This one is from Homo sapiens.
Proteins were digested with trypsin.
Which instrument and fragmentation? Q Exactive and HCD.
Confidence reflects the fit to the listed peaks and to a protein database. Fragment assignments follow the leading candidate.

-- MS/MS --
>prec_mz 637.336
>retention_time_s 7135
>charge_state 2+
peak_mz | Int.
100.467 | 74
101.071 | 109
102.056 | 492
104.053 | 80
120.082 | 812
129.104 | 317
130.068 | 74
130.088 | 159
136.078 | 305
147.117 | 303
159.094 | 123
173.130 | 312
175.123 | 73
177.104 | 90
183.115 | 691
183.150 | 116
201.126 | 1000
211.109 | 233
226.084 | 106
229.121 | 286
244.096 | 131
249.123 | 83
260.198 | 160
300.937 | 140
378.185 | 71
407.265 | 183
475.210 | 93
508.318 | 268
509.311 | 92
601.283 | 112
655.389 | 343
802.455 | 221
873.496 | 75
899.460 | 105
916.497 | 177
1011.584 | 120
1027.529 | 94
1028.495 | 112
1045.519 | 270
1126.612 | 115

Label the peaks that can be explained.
{"102.056": "a1", "120.082": "immonium F", "129.104": "y1-H2O", "130.088": "y1-NH3", "201.126": "a2", "211.109": "b2-H2O", "226.084": "int. EN-H2O", "229.121": "b2", "244.096": "int. EN", "249.123": "int. FT", "260.198": "y2", "407.265": "y3", "508.318": "y4", "655.389": "y5", "802.455": "y6", "899.460": "y7-NH3", "916.497": "y7", "1027.529": "y8-H2O", "1028.495": "y8-NH3", "1045.519": "y8", "1126.612": "y9-H2O"}

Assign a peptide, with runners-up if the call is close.
EVENFFTFLK (prob. 99%)

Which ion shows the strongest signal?
The peak at m/z 201.126 is the ion a2, which here means the first 2 residues (EV), charge 1+, minus CO.